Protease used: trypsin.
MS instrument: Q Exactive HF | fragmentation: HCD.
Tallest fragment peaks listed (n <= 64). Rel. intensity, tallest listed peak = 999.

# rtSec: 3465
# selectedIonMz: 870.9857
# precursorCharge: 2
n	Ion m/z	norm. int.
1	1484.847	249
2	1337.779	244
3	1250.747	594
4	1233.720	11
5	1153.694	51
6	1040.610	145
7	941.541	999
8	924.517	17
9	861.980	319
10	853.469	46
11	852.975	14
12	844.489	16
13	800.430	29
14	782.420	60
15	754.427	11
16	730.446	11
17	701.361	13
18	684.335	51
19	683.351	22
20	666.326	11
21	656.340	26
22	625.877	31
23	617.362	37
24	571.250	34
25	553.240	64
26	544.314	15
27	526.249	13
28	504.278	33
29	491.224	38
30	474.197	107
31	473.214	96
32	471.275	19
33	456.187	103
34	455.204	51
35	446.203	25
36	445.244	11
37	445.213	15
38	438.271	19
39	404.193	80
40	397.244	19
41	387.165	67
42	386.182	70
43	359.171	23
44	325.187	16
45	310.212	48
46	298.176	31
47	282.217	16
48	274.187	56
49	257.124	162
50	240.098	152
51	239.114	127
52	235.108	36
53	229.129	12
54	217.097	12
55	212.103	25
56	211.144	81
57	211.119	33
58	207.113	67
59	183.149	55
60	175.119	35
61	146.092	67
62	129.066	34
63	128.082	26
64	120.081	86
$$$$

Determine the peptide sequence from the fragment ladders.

Given a precursor m/z of 870.9857 and a charge of 2+, the neutral mass equals 1739.957 Da.

y ladder from the C-terminus, baseline water + proton = 19.018:
y1 175.119: +156.101 = R
y2 274.187: +99.068 = V
y4 504.278: +230.091 = a mass that would fit E + T, or M + V
y5 617.362: +113.084 = L/I
y6 730.446: +113.084 = L/I
y7 844.489: +114.043 = N
y8 941.541: +97.052 = P
y9 1040.610: +99.069 = V
y10 1153.694: +113.084 = L/I
y11 1250.747: +97.053 = P
y12 1337.779: +87.032 = S
y13 1484.847: +147.068 = F
The gap from the last y ion to the whole peptide (MH+) is 256.12, which corresponds to a mass that would fit Q + Q

With a proton (1.007) as the starting point, the b ladder from the N-terminus reads:
b2 257.124: +256.117 = a mass that would fit Q + Q
b3 404.193: +147.069 = F
b4 491.224: +87.031 = S
b6 701.361: +210.137 = a mass that would fit L/I + P
b7 800.430: +99.069 = V

These steps get as far as <256.117>FSPLVPNLL<230.091>VR, leaving the gaps open. Any L could be I.

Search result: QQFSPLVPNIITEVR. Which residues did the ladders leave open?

QQ weighs 256.117, for the gap of 256.117.
TE weighs 230.090, for the gap of 230.091.
The whole peptide comes to 1739.957 Da, against 1739.957 measured.

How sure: secure
What each peak is: 941.541 -> y(8); 1250.747 -> y(11); 861.980 -> precursor-H2O++; 1484.847 -> y(13); 1337.779 -> y(12); 257.124 -> b(2); 240.098 -> b(2)-NH3; 1040.610 -> y(9); 239.114 -> b(2)-H2O; 474.197 -> b(4)-NH3; 473.214 -> b(4)-H2O; 120.081 -> F immonium; 211.144 -> PL internal; 404.193 -> b(3); 386.182 -> b(3)-H2O; 207.113 -> FS-CO internal; 387.165 -> b(3)-NH3; 782.420 -> b(7)-H2O; 274.187 -> y(2); 183.149 -> PL-CO internal; 684.335 -> b(6)-NH3; 1153.694 -> y(10); 310.212 -> PLV internal; 491.224 -> b(4); 617.362 -> y(5); 235.108 -> FS internal; 175.119 -> y(1); 571.250 -> b(5)-NH3; 504.278 -> y(4); 625.877 -> y(11)++; 298.176 -> SPL internal; 800.430 -> b(7); 212.103 -> PN internal; 683.351 -> b(6)-H2O; 397.244 -> SPLV internal; 471.275 -> y(8)++; 438.271 -> PNII internal; 924.517 -> y(8)-NH3; 325.187 -> PNI internal; 844.489 -> y(7); 701.361 -> b(6); 229.129 -> a(2); 217.097 -> FS-H2O internal; 730.446 -> y(6); 445.244 -> FSPL internal; 1233.720 -> y(11)-NH3